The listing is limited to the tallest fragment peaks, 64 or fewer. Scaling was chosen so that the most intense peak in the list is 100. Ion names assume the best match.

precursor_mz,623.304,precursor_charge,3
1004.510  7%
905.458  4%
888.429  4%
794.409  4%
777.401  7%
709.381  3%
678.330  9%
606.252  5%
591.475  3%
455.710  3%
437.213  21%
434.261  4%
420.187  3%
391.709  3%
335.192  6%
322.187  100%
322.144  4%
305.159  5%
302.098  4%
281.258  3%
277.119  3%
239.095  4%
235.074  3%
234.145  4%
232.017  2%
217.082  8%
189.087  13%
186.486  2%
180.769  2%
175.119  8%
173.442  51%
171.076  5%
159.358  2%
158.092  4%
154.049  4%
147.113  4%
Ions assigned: 189.087 (a2) | 678.330 (y6) | 217.082 (b2) | 777.401 (y7) | 335.192 (y3) | 905.458 (y8) | 434.261 (y4) | 888.429 (y8-NH3) | 234.145 (y2) | 147.113 (y1) | 709.381 (y13 2+)
Likeliest peptide: SESM[+15.9949]GDKIVQVEDVTSK, probability 99%
Formula: C76H130N20O32S
Monoisotopic mass: 1866.8881 Da
Intensity explained: 20%
Bond coverage: 9 of 16
Taxon: Clostridioides difficile
Precursor neutral mass: 1866.890 Da

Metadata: The material is from Clostridioides difficile 630. Recorded for this sample: strain: 630; material: cell lysate; extract: RNA-bait pull-down eluate (streptavidin beads). Digestion protease: trypsin. Instrument used: Orbitrap Fusion. Fragmentation used: HCD.